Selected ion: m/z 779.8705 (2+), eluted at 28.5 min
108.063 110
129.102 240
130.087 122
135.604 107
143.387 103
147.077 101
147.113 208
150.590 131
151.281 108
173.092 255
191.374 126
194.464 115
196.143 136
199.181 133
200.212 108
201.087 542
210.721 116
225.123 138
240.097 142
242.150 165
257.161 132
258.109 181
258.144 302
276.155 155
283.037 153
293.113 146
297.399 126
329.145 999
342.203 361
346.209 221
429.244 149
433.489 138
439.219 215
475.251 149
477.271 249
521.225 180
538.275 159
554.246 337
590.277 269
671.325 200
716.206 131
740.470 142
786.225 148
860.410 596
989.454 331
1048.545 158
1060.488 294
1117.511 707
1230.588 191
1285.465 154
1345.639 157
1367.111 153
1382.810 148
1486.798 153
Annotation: 129.102 y1-18 | 130.087 y1-17 | 147.113 y1 | 173.092 a2 | 201.087 b2 | 240.097 internal EQ-18 | 242.150 internal QL | 257.161 y2-18 | 258.109 internal EQ | 258.144 y2-17 | 329.145 b3 | 346.209 y3 | 475.251 y4 | 590.277 y5 | 860.410 y8 | 989.454 y9 | 1060.488 y10 | 1117.511 y11 | 1230.588 y12
Candidate: AEQLGAEGNVDEAQK
Conf.: 99%
Calculated monoisotopic mass: 1557.7271 Da | Error: -0.4 ppm | Intensity explained: 53% | Bonds covered: 10 of 14 | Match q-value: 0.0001 | Protein match: LUC7-like (S. cerevisiae) (LUC7L, A0A671WAA6) | Species: Sparus aurata | Neutral mass: 1557.726 Da | Residues whose order the peaks leave open: A1-E2, G8-V10, A13-Q14

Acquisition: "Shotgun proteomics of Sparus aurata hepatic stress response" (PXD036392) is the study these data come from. This sample is of Sparus aurata origin. Sample conditions: material: liver; trial: net handling; time: 45 days. The protease here was trypsin. Spectra were acquired on Q Exactive.